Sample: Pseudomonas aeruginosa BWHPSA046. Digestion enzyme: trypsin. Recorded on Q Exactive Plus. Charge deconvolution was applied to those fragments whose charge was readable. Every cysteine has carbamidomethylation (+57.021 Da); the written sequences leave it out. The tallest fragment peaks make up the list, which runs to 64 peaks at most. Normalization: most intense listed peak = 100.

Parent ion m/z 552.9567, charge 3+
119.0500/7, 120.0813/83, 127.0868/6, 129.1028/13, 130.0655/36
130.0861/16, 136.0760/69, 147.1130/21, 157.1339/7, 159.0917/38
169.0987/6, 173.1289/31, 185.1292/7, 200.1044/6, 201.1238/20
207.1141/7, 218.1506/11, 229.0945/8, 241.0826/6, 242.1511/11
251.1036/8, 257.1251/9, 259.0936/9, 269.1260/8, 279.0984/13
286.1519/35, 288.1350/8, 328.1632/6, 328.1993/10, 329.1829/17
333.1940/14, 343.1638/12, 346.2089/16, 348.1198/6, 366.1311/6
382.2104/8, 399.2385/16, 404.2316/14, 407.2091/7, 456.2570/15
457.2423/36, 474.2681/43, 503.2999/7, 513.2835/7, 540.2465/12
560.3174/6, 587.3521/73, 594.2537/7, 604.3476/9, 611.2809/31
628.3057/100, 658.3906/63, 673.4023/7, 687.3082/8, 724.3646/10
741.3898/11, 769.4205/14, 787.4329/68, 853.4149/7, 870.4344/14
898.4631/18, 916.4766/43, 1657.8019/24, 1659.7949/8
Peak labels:
| m/z | ion |
|---|---|
| 147.1130 | y(1) |
| 218.1506 | y(2) |
| 346.2089 | y(3) |
| 474.2681 | y(4) |
| 587.3521 | y(5) |
| 658.3906 | y(6) |
| 787.4329 | y(7) |
| 916.4766 | y(8) |
| 286.1519 | b(2) |
| 399.2385 | b(3) |
| 513.2835 | b(4) |
| 628.3057 | b(5) |
| 741.3898 | b(6) |
| 870.4344 | b(7) |
| 129.1028 | y(1)-H2O |
| 130.0861 | y(1)-NH3 |
| 201.1238 | y(2)-NH3 |
| 328.1993 | y(3)-H2O |
| 329.1829 | y(3)-NH3 |
| 456.2570 | y(4)-H2O |
| 457.2423 | y(4)-NH3 |
| 769.4205 | y(7)-H2O |
| 898.4631 | y(8)-H2O |
| 269.1260 | b(2)-NH3 |
| 382.2104 | b(3)-NH3 |
| 611.2809 | b(5)-NH3 |
| 724.3646 | b(6)-NH3 |
| 853.4149 | b(7)-NH3 |
| 157.1339 | int AL-CO |
| 185.1292 | int AL |
| 200.1044 | int QA |
| 241.0826 | int EE-H2O |
| 242.1511 | int LQ |
| 257.1251 | int QQ |
| 259.0936 | int EE |
| 328.1632 | int QQA |
| 343.1638 | int LND |
What it could be:
* NK[Carbamyl]LNDLEEALQQAK	45%
* [Carbamyl]-NKLNDLEEALQQAK	40%
From protein: Keratin, type II cytoskeletal 2 epidermal (KRT2, P35908) | Residues: 440-453 | Organism: Homo sapiens